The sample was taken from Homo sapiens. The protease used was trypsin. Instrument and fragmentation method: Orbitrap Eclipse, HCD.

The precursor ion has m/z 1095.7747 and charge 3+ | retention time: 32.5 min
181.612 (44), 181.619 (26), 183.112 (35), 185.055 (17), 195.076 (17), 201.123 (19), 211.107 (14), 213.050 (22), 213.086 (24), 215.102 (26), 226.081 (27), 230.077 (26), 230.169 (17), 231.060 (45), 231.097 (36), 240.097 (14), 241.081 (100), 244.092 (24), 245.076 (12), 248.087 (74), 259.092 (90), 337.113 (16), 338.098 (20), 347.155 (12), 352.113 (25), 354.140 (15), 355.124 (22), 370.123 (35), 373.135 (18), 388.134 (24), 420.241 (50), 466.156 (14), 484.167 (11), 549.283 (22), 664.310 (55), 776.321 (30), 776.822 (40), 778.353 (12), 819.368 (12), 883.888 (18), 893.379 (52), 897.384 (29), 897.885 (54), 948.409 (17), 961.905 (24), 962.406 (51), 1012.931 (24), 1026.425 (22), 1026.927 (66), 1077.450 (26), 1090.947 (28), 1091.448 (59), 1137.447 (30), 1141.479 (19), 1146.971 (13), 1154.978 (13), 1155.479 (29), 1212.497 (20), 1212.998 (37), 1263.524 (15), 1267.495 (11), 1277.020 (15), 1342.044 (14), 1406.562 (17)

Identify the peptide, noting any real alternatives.
[+304.2071]-DEDNDEDEERLEEEEQNEEEEVDN
Assignment confidence: 0.99

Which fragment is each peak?
y2 +DN	248.09
y3 +V	347.16
b1 +[+304.2071]-D	420.24
b2 +E	549.28
b3 +D	664.31
b4 +N	778.35
b5 +D	893.38
b7 +ED	1137.45
b10^2 +EER	776.32
b12^2 +LE	897.38
b13^2 +E	961.91
b14^2 +E	1026.43
b15^2 +E	1090.95
b16^2 +Q	1154.98
y2-18	230.08
y2-17	231.06
internal-NEE-18	355.12
internal-EEE-18	370.12
internal-NEE	373.14
internal-EEE	388.13
b10^2 M+1	776.82
b12^2 M+1	897.89
b13^2 M+1	962.41
b15^2 M+1	1091.45
b16^2 M+1	1155.48

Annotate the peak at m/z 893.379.
Ion: b5. m/z: 893.379. Corresponds to the first 5 residues (DEDND), charge 1+.

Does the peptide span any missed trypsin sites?
1, on the C-terminal side of R10.

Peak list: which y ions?
y2 and y3.